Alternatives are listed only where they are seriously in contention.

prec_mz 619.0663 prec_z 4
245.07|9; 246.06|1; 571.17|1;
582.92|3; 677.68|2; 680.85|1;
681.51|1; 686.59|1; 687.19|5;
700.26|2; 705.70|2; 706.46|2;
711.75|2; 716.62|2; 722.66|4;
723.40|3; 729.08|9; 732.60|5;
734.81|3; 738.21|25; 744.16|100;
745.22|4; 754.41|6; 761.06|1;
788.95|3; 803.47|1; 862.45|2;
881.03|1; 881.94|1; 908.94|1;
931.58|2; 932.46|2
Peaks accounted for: 245.07 (y2); 738.21 (b19-NH3+++ or b19-H2O+++); 744.16 (b19+++)
Peptide: GVRDYVLKYKDYLM(ox)TPVGNPE
Confidence in the match: strong, 90%
Other candidates: none in contention
Theoretical neutral mass: 2472.2359 Da; Error: +0.1 ppm; Intensity explained: 64%; Protein: Fructose-bisphosphate aldolase (fba1, P36580); Neutral mass: 2472.236 Da

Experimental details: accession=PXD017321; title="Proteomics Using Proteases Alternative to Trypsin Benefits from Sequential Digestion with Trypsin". Taxon: Schizosaccharomyces pombe OY26. Sample conditions: strain: oy26; material: whole cell lysate; extract: in-gel digest with GluC. Peptides were produced with Glu-C as the protease. The mass spectrometer used was LTQ Orbitrap Elite, with CID as the fragmentation method. Fragments were measured at unit resolution, so match them within 0.5 m/z.